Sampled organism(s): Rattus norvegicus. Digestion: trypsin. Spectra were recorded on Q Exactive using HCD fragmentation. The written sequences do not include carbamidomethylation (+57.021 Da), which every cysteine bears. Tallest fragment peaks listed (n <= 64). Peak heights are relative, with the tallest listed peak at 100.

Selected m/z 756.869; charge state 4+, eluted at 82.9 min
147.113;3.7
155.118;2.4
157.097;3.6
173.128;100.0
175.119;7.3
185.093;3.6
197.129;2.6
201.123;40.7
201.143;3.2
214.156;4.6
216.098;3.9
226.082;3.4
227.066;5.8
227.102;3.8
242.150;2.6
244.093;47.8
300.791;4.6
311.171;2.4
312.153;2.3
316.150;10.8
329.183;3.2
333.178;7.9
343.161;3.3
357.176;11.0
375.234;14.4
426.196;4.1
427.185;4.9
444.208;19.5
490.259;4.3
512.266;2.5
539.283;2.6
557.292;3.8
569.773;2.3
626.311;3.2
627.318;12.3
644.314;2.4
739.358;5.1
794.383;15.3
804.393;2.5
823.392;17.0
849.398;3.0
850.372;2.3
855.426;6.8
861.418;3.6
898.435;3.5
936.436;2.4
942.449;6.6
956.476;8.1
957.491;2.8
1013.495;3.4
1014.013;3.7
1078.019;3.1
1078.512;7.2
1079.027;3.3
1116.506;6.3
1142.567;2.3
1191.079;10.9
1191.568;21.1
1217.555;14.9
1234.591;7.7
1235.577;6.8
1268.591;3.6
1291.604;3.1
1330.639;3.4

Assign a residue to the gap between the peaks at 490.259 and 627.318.
Delta = 137.059; match: histidine (H) (residue mass 137.059).

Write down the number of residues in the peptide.
26 residues.

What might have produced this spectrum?
TVDQISPEEGTRPHFITCTVEHDSIR
Estimated confidence: almost certain, 99%
Other possibilities: none

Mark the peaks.
157.10 → internal SP-CO
173.13 → a2
175.12 → y1
185.09 → internal SP
201.12 → b2
214.16 → internal QI-CO
216.10 → internal DQ-CO
227.10 → internal PE
242.15 → internal QI
244.09 → internal DQ
311.17 → internal QIS-H2O
316.15 → b3
329.18 → internal QIS
343.16 → internal VDQ
357.18 → internal DQI
375.23 → y3
426.20 → b4-H2O
427.19 → b4-NH3
444.21 → b4
490.26 → y4
539.28 → b5-H2O
557.29 → b5
626.31 → b6-H2O
627.32 → y5
739.36 → y12^2+
794.38 → y20^3+
823.39 → y21^3+
855.43 → y7
956.48 → y8
1013.50 → y17^2+
1078.02 → y18^2+
1078.51 → y18^2+ iso1
1116.51 → y9
1191.08 → y20^2+
1217.56 → y10
1234.59 → y21^2+
1330.64 → y11

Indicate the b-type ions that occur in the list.
b2, b3, b4 and b5.

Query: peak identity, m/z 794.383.
m/z 794.383 = y20^3+; the last 20 residues (PEEGTRPHFITCTVEHDSIR), charge 3+.

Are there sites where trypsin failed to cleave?
No missed cleavages.